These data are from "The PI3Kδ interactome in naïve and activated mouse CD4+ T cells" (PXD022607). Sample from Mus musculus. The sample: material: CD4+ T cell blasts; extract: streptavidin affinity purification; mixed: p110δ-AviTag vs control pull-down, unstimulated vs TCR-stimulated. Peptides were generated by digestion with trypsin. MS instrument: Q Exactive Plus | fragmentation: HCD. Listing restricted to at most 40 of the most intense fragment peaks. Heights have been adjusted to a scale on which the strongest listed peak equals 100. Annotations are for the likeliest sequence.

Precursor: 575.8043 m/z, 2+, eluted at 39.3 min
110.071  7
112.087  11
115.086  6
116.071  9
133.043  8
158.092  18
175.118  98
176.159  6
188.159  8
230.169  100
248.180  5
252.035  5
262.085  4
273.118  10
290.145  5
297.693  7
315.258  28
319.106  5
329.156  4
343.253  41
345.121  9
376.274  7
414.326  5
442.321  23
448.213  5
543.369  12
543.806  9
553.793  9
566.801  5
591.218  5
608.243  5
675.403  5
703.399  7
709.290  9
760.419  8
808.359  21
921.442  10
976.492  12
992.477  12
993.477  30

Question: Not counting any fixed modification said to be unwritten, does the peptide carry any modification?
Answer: Reportable modification: yes; a TMT 6/10/11-plex tag on the N-terminus and carbamidomethylation on C4.

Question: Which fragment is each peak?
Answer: 175.118 y1 +R | 290.145 y2 +D | 448.213 y4 +GT | 608.243 y5 +C(cam) | 709.290 y6 +T | 808.359 y7 +V | 343.253 b1 +(tmt)-I | 442.321 b2 +V | 543.369 b3 +T | 703.399 b4 +C(cam) | 760.419 b5 +G | 976.492 b7 +TD | 158.092 y1-NH3 | 273.118 y2-NH3 | 591.218 y5-NH3 | 315.258 a1 | 414.326 a2 | 675.403 a4 | 566.801 prec-H2O²⁺ | 262.085 int TC(cam) | 319.106 int TC(cam)G | 112.087 R-NH3 immonium | 133.043 C(cam) immonium | 230.169 tag ion

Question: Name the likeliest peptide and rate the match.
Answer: (tmt)-IVTC(cam)GTDR (firm, 99%)

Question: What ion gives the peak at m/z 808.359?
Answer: The peak at m/z 808.359 comes from y7, that is, the last 7 residues (VTCGTDR), charge 1+.

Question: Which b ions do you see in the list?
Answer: b1, b2, b3, b4, b5 and b7.

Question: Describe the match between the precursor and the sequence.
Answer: Computed m/z 575.8080, giving -6.5 ppm error.

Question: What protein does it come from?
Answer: Actin-related protein 2/3 complex subunit 1B (Arpc1b, Q9WV32), residues 67 to 74.